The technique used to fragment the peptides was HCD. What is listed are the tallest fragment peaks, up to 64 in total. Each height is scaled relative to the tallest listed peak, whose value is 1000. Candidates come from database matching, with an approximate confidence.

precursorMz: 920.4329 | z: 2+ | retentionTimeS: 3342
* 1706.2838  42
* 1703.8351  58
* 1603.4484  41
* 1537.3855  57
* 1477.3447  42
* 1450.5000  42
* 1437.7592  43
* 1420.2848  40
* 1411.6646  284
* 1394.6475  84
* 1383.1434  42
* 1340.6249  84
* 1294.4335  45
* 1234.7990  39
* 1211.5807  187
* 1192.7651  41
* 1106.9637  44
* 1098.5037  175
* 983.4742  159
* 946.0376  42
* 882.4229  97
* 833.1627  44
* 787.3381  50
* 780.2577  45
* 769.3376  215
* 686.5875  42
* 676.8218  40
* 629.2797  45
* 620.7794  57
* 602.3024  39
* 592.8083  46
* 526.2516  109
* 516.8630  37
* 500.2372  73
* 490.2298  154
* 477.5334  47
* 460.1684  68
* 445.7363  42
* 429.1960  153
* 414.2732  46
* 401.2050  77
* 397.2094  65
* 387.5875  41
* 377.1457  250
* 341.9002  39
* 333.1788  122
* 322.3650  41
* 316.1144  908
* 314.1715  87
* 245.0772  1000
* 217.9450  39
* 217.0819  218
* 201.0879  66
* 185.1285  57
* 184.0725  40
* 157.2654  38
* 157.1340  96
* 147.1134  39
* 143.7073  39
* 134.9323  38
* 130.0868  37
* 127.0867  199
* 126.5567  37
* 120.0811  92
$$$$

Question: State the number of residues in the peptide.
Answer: It contains 16 residues.

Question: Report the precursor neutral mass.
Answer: M = (m/z − 1.00728) × 2 = 1838.851 Da.

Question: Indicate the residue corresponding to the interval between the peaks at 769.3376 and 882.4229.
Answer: The two peaks differ by 113.0853; this matches leucine or isoleucine (L/I), residue mass 113.0841.

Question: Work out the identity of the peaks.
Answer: 147.1134 -> y1 +K, 397.2094 -> y3 +SY, 526.2516 -> y4 +E, 769.3376 -> y6 +NE, 882.4229 -> y7 +L, 983.4742 -> y8 +T, 1098.5037 -> y9 +D, 1211.5807 -> y10 +L, 1340.6249 -> y11 +E, 1411.6646 -> y12 +A, 245.0772 -> b2 +DE, 316.1144 -> b3 +A, 429.1960 -> b4 +I, 500.2372 -> b5 +A, 629.2797 -> b6 +E, 130.0868 -> y1-NH3, 1394.6475 -> y12-NH3, 217.0819 -> a2, 401.2050 -> a4, 157.1340 -> int AI-CO, 185.1285 -> int AI, 201.0879 -> int EA, 314.1715 -> int EAI, 460.1684 -> int NEES

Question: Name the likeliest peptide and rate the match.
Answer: DEAIAELDTLNEESYK (prob. 0.99)

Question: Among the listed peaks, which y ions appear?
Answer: y1, y3, y4, y6, y7, y8, y9, y10, y11 and y12.

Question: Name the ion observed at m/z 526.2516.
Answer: The peak at m/z 526.2516 belongs to y4, i.e. the last 4 residues (ESYK), charge 1+.